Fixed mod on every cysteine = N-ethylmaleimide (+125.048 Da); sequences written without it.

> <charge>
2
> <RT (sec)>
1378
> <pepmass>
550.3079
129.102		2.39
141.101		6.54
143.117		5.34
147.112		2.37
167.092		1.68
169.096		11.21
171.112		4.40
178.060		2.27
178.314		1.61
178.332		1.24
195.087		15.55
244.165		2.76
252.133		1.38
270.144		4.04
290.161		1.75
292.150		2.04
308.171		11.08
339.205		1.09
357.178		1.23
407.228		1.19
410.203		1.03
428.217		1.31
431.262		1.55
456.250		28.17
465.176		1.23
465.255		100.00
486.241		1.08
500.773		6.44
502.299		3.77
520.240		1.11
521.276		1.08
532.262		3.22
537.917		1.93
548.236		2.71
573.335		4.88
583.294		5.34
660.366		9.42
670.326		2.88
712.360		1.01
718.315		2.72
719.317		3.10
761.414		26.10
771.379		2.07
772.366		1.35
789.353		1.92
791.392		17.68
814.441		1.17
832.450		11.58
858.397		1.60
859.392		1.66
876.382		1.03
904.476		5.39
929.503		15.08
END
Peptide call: VAPATSAAAAAAK
Confidence: 0.99
Other possibilities: none found
Chemical formula: C47H82N14O16 | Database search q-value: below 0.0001 | Residues the ladder does not order: none
Peak assignments:
- 129.102: y1-H2O
- 141.101: int(AP-CO)
- 143.117: a2
- 147.112: y1
- 169.096: int(AP)
- 171.112: b2
- 252.133: int(PAT-H2O)
- 270.144: int(PAT)
- 339.205: b4
- 357.178: int(PATS)
- 431.262: y5
- 456.250: y11-H2O²⁺
- 465.255: y11²⁺
- 500.773: y12²⁺
- 502.299: y6
- 573.335: y7
- 660.366: y8
- 761.414: y9
- 814.441: y10-H2O
- 832.450: y10
- 929.503: y11

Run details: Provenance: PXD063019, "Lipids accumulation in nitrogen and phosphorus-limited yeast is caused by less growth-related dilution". The study's record names Yarrowia lipolytica and Rhodotorula toruloides. Sample conditions: strain: IFO0880; material: cells; method: label-free data-dependent acquisition, Orbitrap Fusion Lumos. Proteins were proteolysed with trypsin. The spectra were recorded with HCD fragmentation.